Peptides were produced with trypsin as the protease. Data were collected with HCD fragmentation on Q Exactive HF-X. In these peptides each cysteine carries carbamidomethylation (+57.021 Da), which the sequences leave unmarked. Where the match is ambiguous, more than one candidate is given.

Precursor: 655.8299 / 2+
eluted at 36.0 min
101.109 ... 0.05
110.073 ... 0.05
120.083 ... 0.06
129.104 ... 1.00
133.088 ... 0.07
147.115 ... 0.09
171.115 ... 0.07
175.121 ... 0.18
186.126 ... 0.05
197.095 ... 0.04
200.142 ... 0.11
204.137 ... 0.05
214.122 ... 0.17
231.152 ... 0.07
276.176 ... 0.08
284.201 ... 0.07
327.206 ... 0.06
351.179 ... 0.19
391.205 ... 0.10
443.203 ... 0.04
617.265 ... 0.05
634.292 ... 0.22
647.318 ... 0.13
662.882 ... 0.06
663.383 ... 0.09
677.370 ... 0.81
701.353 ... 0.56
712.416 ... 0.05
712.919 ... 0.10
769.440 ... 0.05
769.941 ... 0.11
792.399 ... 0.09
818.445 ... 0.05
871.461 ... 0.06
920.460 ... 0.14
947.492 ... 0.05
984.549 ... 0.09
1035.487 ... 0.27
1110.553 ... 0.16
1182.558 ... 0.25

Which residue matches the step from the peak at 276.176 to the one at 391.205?
Here the gap is 115.029, a match for aspartate (D) with its residue mass of 115.027.

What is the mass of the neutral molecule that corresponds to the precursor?
The neutral mass is 1309.645 Da, from (m/z − 1.00728) × 2.

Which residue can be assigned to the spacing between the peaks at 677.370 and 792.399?
The gap amounts to 115.029; the matching residue is aspartate (D) at residue mass 115.027.

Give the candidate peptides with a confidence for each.
KFDQDPYLER
Estimated confidence: 99%

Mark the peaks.
175.121	y1
677.370	y5
792.399	y6
920.460	y7
1035.487	y8
1182.558	y9
276.176	b2
391.205	b3
634.292	b5
617.265	b5-NH3
101.109	a1
647.318	precursor-NH3^2
120.083	imm F

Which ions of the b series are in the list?
b2, b3 and b5.

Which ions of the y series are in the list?
y1, y5, y6, y7, y8 and y9.